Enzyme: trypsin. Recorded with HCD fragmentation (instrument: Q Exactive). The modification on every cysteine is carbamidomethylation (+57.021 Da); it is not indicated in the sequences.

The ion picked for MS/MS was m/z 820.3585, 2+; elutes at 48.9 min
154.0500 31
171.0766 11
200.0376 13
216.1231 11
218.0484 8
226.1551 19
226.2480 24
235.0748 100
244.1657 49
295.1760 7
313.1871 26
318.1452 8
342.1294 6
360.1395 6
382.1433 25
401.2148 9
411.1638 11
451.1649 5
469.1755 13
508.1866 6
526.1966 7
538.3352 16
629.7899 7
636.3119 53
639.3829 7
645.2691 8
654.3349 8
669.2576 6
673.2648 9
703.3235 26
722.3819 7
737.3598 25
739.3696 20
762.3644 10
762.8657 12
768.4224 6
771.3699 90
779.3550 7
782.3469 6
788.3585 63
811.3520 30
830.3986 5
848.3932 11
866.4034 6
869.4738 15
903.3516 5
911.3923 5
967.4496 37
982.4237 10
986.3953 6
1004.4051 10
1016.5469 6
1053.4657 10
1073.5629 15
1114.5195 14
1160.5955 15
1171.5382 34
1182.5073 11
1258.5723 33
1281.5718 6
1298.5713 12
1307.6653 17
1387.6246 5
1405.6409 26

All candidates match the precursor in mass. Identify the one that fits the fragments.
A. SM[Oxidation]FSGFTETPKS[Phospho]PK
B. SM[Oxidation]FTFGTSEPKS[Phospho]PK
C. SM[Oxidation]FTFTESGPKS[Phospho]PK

Best fit: A

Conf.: 0.99
Fragment annotation: b2 235.07, parent-H3PO4++ 771.37, parent-CH4SO++ 788.36, y5 636.31, y2 244.17, y8 967.45, y10 1171.54, y11 1258.57, parent-H2O++ 811.35, y12 1405.64, y3-H3PO4 313.19, y12++ 703.32, y6 737.36, b3 382.14, y2-H2O 226.16, y12-H3PO4 1307.67, y5-H3PO4 538.34, y11-H3PO4 1160.60, y10-H3PO4 1073.56, y8-H3PO4 869.47, y9 1114.52, b4 469.18, b12-H3PO4 1298.57, y3 411.16, b2-CH4SO 171.08, y7-H2O 848.39, b9 1004.41, b6 673.26, a6 645.27, y12-H3PO4++ 654.33, b3-CH4SO 318.15, y6-H3PO4 639.38, y11++ 629.79, b5 526.20, b9-H2O 986.40, y7 866.40, b5-H2O 508.19, y9-H3PO4 1016.55, y7-H3PO4 768.42, b8 903.35, b4-H2O 451.16, y12-H2O 1387.62